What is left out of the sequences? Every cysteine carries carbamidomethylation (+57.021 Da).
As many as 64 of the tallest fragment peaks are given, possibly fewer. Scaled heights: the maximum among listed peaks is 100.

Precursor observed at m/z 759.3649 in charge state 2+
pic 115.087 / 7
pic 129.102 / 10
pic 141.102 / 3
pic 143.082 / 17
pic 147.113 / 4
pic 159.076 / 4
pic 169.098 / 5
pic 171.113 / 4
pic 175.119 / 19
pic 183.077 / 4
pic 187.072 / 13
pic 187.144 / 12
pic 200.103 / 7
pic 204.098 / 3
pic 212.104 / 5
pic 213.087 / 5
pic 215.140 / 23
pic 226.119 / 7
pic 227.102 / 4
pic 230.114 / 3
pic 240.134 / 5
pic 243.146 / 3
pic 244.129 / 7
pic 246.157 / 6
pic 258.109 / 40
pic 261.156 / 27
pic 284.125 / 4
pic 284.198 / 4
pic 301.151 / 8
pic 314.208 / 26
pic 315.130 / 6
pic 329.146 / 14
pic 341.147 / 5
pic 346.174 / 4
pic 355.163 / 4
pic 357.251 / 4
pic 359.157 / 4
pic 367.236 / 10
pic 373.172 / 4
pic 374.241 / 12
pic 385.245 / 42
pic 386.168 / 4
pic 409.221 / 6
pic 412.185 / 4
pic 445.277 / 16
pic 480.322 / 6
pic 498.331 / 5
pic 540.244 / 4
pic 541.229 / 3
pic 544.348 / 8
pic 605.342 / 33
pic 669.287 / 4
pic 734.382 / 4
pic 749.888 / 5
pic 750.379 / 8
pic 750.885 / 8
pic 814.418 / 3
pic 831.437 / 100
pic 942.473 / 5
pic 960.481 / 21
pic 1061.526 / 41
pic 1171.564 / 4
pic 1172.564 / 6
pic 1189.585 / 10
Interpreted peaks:
* 175.119 = y1
* 246.157 = y2
* 409.221 = y3
* 605.342 = y5
* 734.382 = y6
* 831.437 = y7
* 960.481 = y8
* 1061.526 = y9
* 1189.585 = y10
* 143.082 = b2
* 258.109 = b3
* 329.146 = b4
* 814.418 = y7-NH3
* 942.473 = y8-H2O
* 1172.564 = y10-NH3
* 540.244 = b6-H2O
* 541.229 = b6-NH3
* 669.287 = b7-H2O
* 115.087 = a2
* 230.114 = a3
* 301.151 = a4
* 159.076 = AD-CO internal
* 187.072 = AD internal
* 200.103 = AQ internal
* 227.102 = EP internal
* 315.130 = DAQ internal
* 341.147 = QTE-H2O internal
* 359.157 = QTE internal
* 386.168 = ADAQ internal
Peptide: AADAQTEPEPVYAR
Match probability: 0.99
Modifications: none
Molecular formula: C65H100N18O24
Theoretical neutral mass: 1516.7158 Da
Mass error: -0.4 ppm
Intensity explained: 57%
Cleavages seen: 11 of 13
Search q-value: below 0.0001

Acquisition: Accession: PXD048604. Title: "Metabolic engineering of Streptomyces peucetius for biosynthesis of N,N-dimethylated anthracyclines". Organism: Streptomyces peucetius subsp. caesius. Proteins were proteolysed with trypsin. Instrument: Q Exactive HF; fragmentation: HCD.